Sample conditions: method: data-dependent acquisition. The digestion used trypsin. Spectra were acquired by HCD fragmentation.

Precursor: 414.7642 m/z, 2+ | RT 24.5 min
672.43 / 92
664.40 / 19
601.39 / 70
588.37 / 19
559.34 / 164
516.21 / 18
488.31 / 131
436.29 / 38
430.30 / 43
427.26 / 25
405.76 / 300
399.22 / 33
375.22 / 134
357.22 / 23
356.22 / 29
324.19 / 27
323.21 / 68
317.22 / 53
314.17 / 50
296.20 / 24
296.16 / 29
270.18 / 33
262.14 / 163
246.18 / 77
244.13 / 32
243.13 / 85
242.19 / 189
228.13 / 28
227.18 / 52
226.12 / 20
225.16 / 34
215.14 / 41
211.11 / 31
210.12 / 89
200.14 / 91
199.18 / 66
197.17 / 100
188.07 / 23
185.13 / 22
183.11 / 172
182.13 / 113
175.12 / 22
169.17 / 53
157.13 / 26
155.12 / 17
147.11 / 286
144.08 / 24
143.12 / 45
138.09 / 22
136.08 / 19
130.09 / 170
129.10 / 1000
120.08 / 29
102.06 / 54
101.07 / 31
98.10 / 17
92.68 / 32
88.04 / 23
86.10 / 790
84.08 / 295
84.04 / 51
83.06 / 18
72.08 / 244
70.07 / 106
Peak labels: 129.10 -> y1-H2O | 86.10 -> imm L/I | 405.76 -> parent-H2O 2+ | 84.08 -> imm K-NH3 | 147.11 -> y1 | 72.08 -> imm V | 130.09 -> y1-NH3 | 262.14 -> y2 | 375.22 -> y3 | 488.31 -> y4 | 200.14 -> a2 | 210.12 -> b2-H2O | 601.39 -> y5 | 323.21 -> b3-H2O | 199.18 -> internal IL-CO | 227.18 -> internal IL | 84.04 -> imm Q-NH3 | 436.29 -> b4-H2O | 244.13 -> y2-H2O | 101.07 -> a1 | 211.11 -> b2-NH3 | 228.13 -> b2 | 324.19 -> b3-NH3 | 88.04 -> imm D | 357.22 -> y3-H2O | 664.40 -> b6-H2O
Candidates:
1) QVILLDK: 99%
Mods: none; Elemental formula: C38H69N9O11; Calculated monoisotopic mass: 827.5117 Da; Share of listed intensity explained: 68%; Precursor neutral mass: 827.514 Da; Residues the ladder does not order: Q1-V2